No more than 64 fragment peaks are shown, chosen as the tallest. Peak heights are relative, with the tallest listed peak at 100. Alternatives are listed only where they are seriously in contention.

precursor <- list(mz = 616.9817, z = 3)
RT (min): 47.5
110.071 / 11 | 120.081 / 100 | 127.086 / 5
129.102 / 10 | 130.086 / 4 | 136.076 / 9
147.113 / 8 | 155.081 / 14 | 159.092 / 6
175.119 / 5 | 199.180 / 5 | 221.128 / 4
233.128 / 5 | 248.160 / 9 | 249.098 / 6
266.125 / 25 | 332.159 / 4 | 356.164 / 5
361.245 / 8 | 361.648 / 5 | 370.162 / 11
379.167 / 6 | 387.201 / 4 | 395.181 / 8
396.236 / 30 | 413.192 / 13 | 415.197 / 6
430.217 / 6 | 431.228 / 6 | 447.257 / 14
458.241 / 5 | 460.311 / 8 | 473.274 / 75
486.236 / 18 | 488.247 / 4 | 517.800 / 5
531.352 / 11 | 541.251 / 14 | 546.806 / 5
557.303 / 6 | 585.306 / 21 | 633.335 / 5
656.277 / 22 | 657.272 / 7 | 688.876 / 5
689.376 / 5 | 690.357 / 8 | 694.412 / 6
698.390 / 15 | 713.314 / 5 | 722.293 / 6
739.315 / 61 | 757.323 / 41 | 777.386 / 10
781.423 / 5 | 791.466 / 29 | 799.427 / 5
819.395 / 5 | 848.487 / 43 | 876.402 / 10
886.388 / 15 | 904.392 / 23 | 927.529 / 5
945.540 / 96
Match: HQFQDTFPGPYAVLTK
Confidence in the match: 99%
Chemical formula: C87H125N21O24
Bond coverage: 14 of 15
Protein: H2.0-like homeobox protein (HLX, Q14774)
Species: Homo sapiens
Precursor neutral mass: 1847.923 Da
Residues whose order the peaks leave open: H1-Q2
Peak assignments:
- y1, 147.113
- y2, 248.160
- y3, 361.245
- y4, 460.311
- y5, 531.352
- y6, 694.412
- y7, 791.466
- y7 2+, 396.236
- y8, 848.487
- y9, 945.540
- y9 2+, 473.274
- y10 2+, 546.806
- b2, 266.125
- b3, 413.192
- b4, 541.251
- b5, 656.277
- b6, 757.323
- b6 2+, 379.167
- b7, 904.392
- y1-H2O, 129.102
- y1-NH3, 130.086
- y9-H2O, 927.529
- b2-NH3, 249.098
- b3-H2O, 395.181
- b6-H2O, 739.315
- b6-H2O 2+, 370.162
- b7-H2O, 886.388
- a7, 876.402
- internal PG-CO, 127.086
- internal PG, 155.081
- internal PYA, 332.159
- internal PGPY, 415.197
- internal PYAV, 431.228
- internal YAVL, 447.257
- internal PGPYA, 486.236
- internal PGPYAV, 585.306
- H immonium, 110.071
- F immonium, 120.081
- Y immonium, 136.076

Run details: The biological material was derived from Homo sapiens. The fragmentation method was HCD.